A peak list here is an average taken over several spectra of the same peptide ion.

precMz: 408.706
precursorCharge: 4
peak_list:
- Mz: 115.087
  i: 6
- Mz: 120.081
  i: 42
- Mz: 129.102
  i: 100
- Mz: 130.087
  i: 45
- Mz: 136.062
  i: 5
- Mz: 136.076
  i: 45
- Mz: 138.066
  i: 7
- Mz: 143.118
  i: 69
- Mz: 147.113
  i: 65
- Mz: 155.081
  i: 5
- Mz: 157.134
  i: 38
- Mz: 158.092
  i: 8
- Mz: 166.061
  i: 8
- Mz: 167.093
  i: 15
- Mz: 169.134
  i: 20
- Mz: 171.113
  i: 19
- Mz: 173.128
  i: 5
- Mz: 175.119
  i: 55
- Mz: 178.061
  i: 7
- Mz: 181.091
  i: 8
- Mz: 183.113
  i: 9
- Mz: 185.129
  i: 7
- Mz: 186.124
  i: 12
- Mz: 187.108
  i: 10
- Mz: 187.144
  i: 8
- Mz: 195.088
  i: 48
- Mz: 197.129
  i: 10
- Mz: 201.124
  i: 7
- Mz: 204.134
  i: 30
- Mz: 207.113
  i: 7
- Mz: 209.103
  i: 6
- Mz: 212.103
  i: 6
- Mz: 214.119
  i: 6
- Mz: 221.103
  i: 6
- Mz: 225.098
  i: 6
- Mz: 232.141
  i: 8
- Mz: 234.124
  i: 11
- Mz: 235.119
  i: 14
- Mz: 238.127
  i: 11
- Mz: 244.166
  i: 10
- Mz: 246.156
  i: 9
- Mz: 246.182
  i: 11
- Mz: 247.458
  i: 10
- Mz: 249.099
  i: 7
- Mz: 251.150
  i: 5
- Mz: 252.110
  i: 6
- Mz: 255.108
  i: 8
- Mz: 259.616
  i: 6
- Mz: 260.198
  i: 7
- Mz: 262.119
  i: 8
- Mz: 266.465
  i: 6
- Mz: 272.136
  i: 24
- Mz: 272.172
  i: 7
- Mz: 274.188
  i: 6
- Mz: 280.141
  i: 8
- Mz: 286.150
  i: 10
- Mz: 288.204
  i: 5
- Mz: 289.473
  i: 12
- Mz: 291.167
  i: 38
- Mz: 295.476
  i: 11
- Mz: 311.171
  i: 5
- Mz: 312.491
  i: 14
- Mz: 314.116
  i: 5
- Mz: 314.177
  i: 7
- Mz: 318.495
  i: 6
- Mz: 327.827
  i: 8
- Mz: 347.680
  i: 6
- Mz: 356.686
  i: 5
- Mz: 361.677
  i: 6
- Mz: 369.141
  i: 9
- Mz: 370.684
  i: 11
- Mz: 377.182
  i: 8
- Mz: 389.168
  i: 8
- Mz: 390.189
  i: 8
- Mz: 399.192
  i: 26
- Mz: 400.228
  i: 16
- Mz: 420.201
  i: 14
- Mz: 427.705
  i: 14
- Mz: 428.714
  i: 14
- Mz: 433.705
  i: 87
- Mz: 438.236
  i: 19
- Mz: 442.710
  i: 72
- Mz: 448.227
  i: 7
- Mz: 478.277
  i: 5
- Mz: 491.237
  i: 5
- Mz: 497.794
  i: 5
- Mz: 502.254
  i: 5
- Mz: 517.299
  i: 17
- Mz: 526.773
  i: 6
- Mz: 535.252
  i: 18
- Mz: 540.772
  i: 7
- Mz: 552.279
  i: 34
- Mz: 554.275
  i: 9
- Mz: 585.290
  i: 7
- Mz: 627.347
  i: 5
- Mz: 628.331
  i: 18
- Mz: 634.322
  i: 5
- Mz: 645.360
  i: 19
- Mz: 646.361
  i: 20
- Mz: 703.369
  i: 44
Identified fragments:
- y1 +K, 147.113
- y2 +G, 204.134
- y3 +S, 291.167
- y4 +F, 438.236
- y5 +N, 552.279
- b2 +HG, 195.088
- b3 +G, 252.110
- b4 +H, 389.168
- b5 +L, 502.254
- b7++ +TH, 370.684
- b7+++, 247.458
- b8++ +G, 399.192
- b8+++, 266.465
- b9++ +S, 442.710
- b9+++, 295.476
- b10++ +P, 491.237
- b10+++, 327.827
- b11++ +V, 540.772
- y1-H2O, 129.102
- y1-NH3, 130.087
- y2-H2O, 186.124
- y2-NH3, 187.108
- y5-NH3, 535.252
- y6-NH3, 634.322
- b6-H2O, 585.290
- b7-H2O++, 361.677
- b8-H2O++, 390.189
- b9-H2O++, 433.705
- a2, 167.093
- internal PV-CO, 169.134
- internal PV, 197.129
- internal VN, 214.119
- internal NF-CO, 234.124
- internal HL, 251.150
- internal NF, 262.119
- internal PVN, 311.171
- internal VNFS, 448.227
- imm F, 120.081
Call: HGGHLTHGSPVNFSGK (99%)
Molecular formula: C71H106N24O21 | Calculated mass: 1630.7964 Da | Matched intensity: 52% | From protein: Serine hydroxymethyltransferase (glyA, P0A825) | Taxon: Escherichia coli | Order not fixed by the main ion series: H1-G2, T6-H7

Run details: The sample is from Escherichia coli. Fragmentation was done with HCD.